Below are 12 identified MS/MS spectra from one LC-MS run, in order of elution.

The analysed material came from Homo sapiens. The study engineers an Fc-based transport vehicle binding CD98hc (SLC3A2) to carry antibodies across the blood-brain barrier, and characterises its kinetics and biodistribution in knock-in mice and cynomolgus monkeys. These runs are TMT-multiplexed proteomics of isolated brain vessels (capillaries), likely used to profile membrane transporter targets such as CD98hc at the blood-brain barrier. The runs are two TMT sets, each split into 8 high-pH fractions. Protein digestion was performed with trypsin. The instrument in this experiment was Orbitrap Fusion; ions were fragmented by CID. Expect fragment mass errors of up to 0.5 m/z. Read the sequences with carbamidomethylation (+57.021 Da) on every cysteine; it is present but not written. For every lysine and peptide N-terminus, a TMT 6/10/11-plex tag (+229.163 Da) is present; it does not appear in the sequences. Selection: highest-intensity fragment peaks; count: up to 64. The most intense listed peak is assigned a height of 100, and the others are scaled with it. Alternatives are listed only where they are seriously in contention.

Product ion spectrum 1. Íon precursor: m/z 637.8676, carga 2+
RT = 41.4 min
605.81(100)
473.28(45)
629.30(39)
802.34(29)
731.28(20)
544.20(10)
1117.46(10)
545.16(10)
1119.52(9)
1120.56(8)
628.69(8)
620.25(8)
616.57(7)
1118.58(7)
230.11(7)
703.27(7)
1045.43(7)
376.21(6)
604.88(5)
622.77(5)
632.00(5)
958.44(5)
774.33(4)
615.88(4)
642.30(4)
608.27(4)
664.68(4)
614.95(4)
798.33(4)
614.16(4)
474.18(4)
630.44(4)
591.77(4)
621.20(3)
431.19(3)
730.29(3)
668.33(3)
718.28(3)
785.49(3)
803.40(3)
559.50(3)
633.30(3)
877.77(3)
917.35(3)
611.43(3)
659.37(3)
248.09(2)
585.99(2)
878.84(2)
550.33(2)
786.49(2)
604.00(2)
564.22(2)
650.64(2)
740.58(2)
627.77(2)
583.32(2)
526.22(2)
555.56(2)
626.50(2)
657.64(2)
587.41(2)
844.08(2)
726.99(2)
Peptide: SNNWAPK
Confidence: very strong, 99%
Error: +1.7 ppm
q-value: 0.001
Protein: Protein unc-13 homolog B (UNC13B, O14795)
Residues: 1484-1490
Peak labels: 376.21 -> y1, 431.19 -> b2, 473.28 -> y2, 474.18 -> y2 iso1, 544.20 -> y3, 703.27 -> a4, 730.29 -> y4, 731.28 -> b4, 774.33 -> a5, 802.34 -> b5, 803.40 -> b5 iso1, 958.44 -> y6

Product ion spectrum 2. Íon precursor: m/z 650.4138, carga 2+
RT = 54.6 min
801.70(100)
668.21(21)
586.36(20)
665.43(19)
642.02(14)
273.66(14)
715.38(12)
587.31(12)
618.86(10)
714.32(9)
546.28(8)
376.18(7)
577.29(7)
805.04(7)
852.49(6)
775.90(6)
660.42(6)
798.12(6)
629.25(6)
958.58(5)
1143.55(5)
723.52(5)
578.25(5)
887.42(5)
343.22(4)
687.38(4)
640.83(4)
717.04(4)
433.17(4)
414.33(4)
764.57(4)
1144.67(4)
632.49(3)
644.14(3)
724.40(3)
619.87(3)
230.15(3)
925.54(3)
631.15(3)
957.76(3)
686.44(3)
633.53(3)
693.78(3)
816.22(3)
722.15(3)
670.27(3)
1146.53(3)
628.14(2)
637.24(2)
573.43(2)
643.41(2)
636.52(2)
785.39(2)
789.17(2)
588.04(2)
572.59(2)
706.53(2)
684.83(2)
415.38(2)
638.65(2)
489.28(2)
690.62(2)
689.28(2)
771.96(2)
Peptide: LAYHPLK
Confidence: strong, 90%
Error: +1.1 ppm
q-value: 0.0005
Protein: Protein Niban 2 (NIBAN2, Q96TA1)
Residues: 395-401
Peak labels: 343.22 -> b1, 376.18 -> y1, 414.33 -> b2, 489.28 -> y2, 577.29 -> b3, 586.36 -> y3, 714.32 -> b4

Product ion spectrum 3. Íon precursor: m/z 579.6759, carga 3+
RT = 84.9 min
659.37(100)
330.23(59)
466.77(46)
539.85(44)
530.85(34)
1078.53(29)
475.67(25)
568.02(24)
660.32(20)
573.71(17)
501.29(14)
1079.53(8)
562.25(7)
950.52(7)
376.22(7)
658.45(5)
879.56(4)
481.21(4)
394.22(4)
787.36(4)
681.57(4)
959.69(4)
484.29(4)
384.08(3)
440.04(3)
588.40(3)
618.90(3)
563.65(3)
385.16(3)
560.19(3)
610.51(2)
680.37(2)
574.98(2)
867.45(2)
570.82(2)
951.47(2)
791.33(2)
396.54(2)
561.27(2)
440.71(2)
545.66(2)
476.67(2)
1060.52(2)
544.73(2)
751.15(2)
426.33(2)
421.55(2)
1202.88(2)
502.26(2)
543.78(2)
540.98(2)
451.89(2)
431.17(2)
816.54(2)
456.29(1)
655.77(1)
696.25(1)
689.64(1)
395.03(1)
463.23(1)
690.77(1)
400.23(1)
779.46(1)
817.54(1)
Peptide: VATPPPSAQPWK
Confidence: very strong, 99%
Error: +1.8 ppm
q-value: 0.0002
Protein: Tensin-2 (TNS2, Q63HR2)
Residues: 1180-1191
Peak labels: 330.23 -> y3^2+, 376.22 -> y1, 394.22 -> y4^2+, 466.77 -> b8-H2O^2+, 475.67 -> b8^2+, 501.29 -> b3, 502.26 -> b3 iso1, 530.85 -> b9-H2O^2+, 539.85 -> b9^2+, 562.25 -> y2, 573.71 -> precursor-H2O^3+, 588.40 -> b10^2+, 618.90 -> y9^2+, 659.37 -> y3, 660.32 -> y3 iso1, 681.57 -> b11^2+, 787.36 -> y4, 879.56 -> b7, 950.52 -> b8, 951.47 -> b8 iso1, 1078.53 -> b9, 1079.53 -> b9 iso1

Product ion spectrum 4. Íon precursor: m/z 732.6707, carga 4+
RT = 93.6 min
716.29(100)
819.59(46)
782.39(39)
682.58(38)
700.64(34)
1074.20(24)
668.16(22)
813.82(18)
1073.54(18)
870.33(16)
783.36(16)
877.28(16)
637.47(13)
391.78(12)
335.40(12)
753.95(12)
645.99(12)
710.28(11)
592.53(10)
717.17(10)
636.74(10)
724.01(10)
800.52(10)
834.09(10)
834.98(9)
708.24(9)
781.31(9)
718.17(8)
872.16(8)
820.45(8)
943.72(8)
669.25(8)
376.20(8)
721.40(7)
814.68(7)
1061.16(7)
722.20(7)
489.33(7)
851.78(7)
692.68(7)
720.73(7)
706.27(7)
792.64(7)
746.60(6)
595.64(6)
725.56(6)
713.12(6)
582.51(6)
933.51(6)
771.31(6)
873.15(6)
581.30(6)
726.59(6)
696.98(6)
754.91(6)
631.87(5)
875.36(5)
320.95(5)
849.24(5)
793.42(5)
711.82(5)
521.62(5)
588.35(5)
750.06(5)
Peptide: SQSHLPYFTPKPPQDSAVIK
Confidence: very strong, 99%
Error: +0.4 ppm
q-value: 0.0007
Protein: Pleckstrin homology domain-containing family A member 1 (PLEKHA1, Q9HB21)
Residues: 175-194
Peak labels: 335.40 -> b4^2+, 376.20 -> y1, 391.78 -> b5^2+, 489.33 -> y2, 588.35 -> y3, 592.53 -> y9^2+, 645.99 -> b9^2+, 716.29 -> y15^3+, 746.60 -> y5, 753.95 -> y16^3+, 782.39 -> b5, 783.36 -> b5 iso1, 819.59 -> y11^2+, 870.33 -> y12^2+, 943.72 -> y13^2+, 1073.54 -> y15^2+

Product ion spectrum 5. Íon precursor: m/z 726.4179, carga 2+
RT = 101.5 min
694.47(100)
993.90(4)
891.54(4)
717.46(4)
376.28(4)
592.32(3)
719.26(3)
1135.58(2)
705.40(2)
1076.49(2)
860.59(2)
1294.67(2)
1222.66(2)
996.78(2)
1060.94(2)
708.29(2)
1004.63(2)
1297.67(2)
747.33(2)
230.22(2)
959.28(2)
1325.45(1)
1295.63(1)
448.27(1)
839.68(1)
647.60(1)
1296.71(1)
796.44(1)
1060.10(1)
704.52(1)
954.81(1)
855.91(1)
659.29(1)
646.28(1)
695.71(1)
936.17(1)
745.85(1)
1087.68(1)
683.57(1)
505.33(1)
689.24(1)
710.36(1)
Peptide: AM(ox)LWLSEK
Confidence: strong, 90%
Error: -3.2 ppm
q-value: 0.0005
Protein: ATP-dependent 6-phosphofructokinase, liver type (PFKL, P17858)
Residues: 682-689
Peak labels: 376.28 -> y1, 505.33 -> y2, 592.32 -> y3, 705.40 -> y4, 717.46 -> precursor-H2O^2+, 860.59 -> b5, 891.54 -> y5, 1076.49 -> b7

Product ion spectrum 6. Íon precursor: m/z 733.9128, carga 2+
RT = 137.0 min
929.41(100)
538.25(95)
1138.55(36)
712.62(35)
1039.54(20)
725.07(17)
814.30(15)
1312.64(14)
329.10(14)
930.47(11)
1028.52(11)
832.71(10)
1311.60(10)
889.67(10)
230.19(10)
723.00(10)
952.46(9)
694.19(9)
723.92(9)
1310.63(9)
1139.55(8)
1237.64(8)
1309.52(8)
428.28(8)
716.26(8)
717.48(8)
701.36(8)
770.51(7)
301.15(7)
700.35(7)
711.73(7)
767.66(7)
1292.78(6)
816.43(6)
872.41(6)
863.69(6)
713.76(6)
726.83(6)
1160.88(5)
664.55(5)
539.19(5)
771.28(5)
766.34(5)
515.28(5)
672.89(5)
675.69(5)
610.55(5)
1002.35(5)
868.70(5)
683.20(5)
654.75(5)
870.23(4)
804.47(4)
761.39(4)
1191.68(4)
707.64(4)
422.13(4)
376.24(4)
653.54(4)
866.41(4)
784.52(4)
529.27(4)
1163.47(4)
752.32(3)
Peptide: VVSWIDVYTR
Confidence: very strong, 99%
Error: -1.5 ppm
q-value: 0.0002
Protein: Vascular endothelial growth factor B (VEGFB, P49765)
Residues: 35-44
Peak labels: 301.15 -> a1, 329.10 -> b1, 422.13 -> y3-NH3, 428.28 -> b2, 515.28 -> b3, 538.25 -> y4, 539.19 -> y4 iso1, 701.36 -> b4, 725.07 -> precursor-H2O^2+, 766.34 -> y6, 929.41 -> b6, 930.47 -> b6 iso1, 952.46 -> y7, 1028.52 -> b7, 1039.54 -> y8, 1138.55 -> y9, 1139.55 -> y9 iso1, 1191.68 -> b8, 1292.78 -> b9

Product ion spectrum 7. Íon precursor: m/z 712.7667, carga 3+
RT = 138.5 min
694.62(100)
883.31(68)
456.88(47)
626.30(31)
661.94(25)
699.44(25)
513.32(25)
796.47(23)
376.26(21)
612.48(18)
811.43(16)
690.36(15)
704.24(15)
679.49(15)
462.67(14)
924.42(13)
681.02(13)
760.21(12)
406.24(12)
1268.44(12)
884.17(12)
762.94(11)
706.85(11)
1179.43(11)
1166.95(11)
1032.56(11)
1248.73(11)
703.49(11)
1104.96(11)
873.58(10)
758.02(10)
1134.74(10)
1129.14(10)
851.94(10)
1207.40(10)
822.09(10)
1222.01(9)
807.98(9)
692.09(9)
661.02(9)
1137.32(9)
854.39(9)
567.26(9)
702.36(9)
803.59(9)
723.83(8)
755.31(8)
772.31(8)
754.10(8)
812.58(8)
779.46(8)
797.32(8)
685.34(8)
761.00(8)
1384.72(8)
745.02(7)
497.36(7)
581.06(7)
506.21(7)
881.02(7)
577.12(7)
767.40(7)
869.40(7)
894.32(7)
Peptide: SLPVQGLSETVGILHK
Confidence: very strong, 99%
Error: +2.9 ppm
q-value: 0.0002
Protein: GRAM domain-containing protein 2B (GRAMD2B, Q96HH9)
Residues: 319-334
Peak labels: 376.26 -> y1, 497.36 -> b8-H2O^2+, 506.21 -> b8^2+, 513.32 -> y2, 612.48 -> b10-H2O^2+, 626.30 -> y3 or b4, 661.94 -> b11-H2O^2+, 690.36 -> b12-H2O^2+, 692.09 -> y11^2+, 699.44 -> b12^2+, 706.85 -> precursor-H2O^3+, 779.46 -> y5-NH3, 796.47 -> y5, 797.32 -> y5 iso1, 803.59 -> b14-H2O^2+, 811.43 -> b6, 881.02 -> b15^2+, 924.42 -> b7

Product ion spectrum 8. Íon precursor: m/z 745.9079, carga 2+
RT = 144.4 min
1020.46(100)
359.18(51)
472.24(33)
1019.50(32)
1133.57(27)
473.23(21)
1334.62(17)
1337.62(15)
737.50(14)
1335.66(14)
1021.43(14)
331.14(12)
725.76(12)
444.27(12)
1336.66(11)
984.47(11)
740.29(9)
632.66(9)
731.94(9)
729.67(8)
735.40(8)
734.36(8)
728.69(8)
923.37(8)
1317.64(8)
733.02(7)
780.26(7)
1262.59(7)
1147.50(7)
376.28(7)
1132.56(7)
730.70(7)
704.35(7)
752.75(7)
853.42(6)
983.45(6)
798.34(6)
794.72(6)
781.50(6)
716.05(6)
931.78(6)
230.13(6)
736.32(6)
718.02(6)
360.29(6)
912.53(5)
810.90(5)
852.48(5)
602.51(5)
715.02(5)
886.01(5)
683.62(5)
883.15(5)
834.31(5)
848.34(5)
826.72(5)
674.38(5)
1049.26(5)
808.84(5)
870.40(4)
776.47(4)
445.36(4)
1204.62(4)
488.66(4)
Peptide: ELPPWMYGLR
Confidence: strong, 90%
Error: +3.9 ppm
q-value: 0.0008
Protein: Volume-regulated anion channel subunit LRRC8C (LRRC8C, Q8TDW0)
Residues: 505-514
Peak labels: 331.14 -> a1, 359.18 -> b1, 360.29 -> b1 iso1, 444.27 -> a2, 472.24 -> b2, 834.31 -> b5-H2O, 852.48 -> b5, 983.45 -> b6, 1019.50 -> y8, 1132.56 -> y9

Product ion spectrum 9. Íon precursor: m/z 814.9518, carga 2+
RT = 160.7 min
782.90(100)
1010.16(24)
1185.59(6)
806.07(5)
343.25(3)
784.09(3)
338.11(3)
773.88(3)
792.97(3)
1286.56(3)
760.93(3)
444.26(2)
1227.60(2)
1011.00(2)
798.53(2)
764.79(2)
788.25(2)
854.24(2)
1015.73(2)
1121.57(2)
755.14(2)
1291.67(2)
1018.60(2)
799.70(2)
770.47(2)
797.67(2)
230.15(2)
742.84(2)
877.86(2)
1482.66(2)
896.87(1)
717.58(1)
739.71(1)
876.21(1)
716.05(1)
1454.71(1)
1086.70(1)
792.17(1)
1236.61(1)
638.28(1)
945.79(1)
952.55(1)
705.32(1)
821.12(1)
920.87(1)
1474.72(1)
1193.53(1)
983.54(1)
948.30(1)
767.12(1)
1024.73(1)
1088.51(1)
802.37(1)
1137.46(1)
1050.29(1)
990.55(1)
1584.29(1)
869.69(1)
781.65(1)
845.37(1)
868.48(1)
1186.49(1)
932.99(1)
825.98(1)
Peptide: LTPITIFM(ox)EYR
Confidence: strong, 90%
Error: +2.7 ppm
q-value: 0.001
Protein: Integrin alpha-V (ITGAV, P06756)
Residues: 582-592
Peak labels: 338.11 -> y2, 343.25 -> b1, 444.26 -> b2, 806.07 -> precursor-H2O^2+, 1015.73 -> b7, 1185.59 -> y9, 1186.49 -> y9 iso1, 1286.56 -> y10

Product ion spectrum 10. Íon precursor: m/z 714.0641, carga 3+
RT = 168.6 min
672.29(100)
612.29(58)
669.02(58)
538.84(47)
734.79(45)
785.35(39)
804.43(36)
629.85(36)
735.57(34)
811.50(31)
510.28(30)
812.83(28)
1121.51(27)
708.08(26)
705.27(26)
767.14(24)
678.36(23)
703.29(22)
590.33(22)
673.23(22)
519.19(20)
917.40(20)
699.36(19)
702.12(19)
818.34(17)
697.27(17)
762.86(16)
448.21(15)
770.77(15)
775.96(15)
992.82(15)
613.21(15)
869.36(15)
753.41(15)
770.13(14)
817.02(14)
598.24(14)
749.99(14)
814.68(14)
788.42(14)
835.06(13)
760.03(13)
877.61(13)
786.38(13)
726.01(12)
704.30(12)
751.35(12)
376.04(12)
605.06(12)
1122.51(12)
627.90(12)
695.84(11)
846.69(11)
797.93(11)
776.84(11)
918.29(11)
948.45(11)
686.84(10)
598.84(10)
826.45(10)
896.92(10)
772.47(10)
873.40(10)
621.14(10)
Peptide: VVEDLPHGFLTLAALCR
Confidence: very strong, 99%
Error: -0.4 ppm
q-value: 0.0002
Protein: Hormone-sensitive lipase (LIPE, Q05469)
Residues: 1018-1034
Peak labels: 448.21 -> y3, 510.28 -> b7^2+, 519.19 -> y4, 538.84 -> b8^2+, 590.33 -> y5, 612.29 -> b9^2+, 629.85 -> y11^2+, 669.02 -> b10^2+, 672.29 -> b4, 673.23 -> b4 iso1, 678.36 -> y12^2+, 703.29 -> y6, 704.30 -> y6 iso1, 708.08 -> precursor-H2O^3+, 734.79 -> y13^2+, 775.96 -> b12^2+, 785.35 -> b5, 804.43 -> y7, 811.50 -> b13^2+, 917.40 -> y8, 918.29 -> y8 iso1, 1121.51 -> y10, 1122.51 -> y10 iso1

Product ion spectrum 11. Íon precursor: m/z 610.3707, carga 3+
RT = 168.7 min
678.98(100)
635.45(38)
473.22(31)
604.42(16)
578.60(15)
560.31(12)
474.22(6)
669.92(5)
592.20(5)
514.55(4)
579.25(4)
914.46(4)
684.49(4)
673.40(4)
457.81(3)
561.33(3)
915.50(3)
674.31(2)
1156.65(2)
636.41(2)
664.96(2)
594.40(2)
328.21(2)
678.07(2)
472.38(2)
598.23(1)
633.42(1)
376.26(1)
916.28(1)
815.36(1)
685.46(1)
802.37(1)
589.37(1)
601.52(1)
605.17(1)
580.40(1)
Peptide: VLQNMVLELSPK
Confidence: very strong, 99%
Error: +0.3 ppm
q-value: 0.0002
Protein: Nesprin-2 (SYNE2, Q8WXH0)
Residues: 3136-3147
Peak labels: 376.26 -> y1, 457.81 -> b6^2+, 473.22 -> y2, 474.22 -> y2 iso1, 514.55 -> b7^2+, 560.31 -> y3, 561.33 -> y3 iso1, 578.60 -> b8^2+, 604.42 -> precursor-H2O^3+, 635.45 -> b9^2+, 669.92 -> b10-H2O^2+, 673.40 -> y4, 678.98 -> b10^2+, 684.49 -> b4, 685.46 -> b4 iso1, 914.46 -> b6, 1156.65 -> b8

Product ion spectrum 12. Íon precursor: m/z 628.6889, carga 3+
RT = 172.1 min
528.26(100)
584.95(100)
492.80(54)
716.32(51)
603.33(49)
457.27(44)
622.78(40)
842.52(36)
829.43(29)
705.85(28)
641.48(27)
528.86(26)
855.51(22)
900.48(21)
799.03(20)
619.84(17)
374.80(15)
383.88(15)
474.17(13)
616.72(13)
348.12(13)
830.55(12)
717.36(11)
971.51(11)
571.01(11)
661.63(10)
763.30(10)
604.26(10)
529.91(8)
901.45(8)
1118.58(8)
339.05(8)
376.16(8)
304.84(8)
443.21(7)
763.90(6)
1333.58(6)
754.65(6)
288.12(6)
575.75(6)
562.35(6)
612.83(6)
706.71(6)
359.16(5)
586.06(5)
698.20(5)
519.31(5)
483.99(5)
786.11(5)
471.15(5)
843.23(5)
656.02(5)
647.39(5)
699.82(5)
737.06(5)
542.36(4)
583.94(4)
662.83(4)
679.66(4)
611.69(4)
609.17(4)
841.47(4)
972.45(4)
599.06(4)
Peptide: QLHSAFAALLEDALR
Confidence: very strong, 99%
Error: -1.0 ppm
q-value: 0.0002
Protein: Multimerin-2 (MMRN2, Q9H8L6)
Residues: 591-605
Peak labels: 288.12 -> y2, 304.84 -> b3^2+, 348.12 -> b4^2+, 359.16 -> y3, 374.80 -> b5-H2O^2+, 383.88 -> b5^2+, 443.21 -> a2, 457.27 -> b6^2+, 474.17 -> y4, 492.80 -> b7^2+, 519.31 -> b8-H2O^2+, 528.26 -> b8^2+, 575.75 -> b9-H2O^2+, 584.95 -> b9^2+, 603.33 -> y5, 604.26 -> y5 iso1, 622.78 -> precursor-H2O^3+, 641.48 -> b10^2+, 705.85 -> b11^2+, 716.32 -> y6, 717.36 -> y6 iso1, 763.30 -> b12^2+, 799.03 -> b13^2+, 829.43 -> y7, 830.55 -> y7 iso1, 855.51 -> b14^2+, 900.48 -> y8, 901.45 -> y8 iso1, 971.51 -> y9, 972.45 -> y9 iso1, 1118.58 -> y10